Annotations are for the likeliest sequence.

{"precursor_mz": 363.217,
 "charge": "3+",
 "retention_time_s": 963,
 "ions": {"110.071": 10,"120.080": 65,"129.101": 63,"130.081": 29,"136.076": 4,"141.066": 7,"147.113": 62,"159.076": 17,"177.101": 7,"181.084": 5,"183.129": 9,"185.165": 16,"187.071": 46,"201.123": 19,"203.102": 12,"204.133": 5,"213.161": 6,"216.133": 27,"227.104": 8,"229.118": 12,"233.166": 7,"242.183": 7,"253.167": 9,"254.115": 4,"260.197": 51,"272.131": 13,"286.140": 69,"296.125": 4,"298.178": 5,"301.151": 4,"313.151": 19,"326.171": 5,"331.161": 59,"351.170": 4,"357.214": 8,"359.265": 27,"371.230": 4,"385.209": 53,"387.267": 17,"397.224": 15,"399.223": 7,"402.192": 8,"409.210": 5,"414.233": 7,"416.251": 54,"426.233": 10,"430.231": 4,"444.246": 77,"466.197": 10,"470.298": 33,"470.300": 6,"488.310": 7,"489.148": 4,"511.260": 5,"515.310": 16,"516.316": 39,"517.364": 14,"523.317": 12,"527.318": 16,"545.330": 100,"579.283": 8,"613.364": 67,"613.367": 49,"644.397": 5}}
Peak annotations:
y1	147.113
y2	260.197
y3	359.265
y4	488.310
y5	545.330
y6	644.397
y7+++	253.167
b2	216.133
b3	331.161
b4	444.246
y1-H2O	129.101
y4-H2O	470.298
y5-H2O	527.318
b3-H2O	313.151
b4-H2O	426.233
a4	416.251
parent-H2O+++	357.214
int VGE	286.140
int DIVG	385.209
int IVGE	399.223
Candidate: SKDIVGEVIK, 99%
Formula: C48H86N12O16
Share of listed intensity explained: 55%
Bonds covered: 8 of 9
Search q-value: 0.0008
Observed mass: 1086.629 Da
Order not fixed by the main ion series: S1-K2

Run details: The protein sample was treated with trypsin for digestion.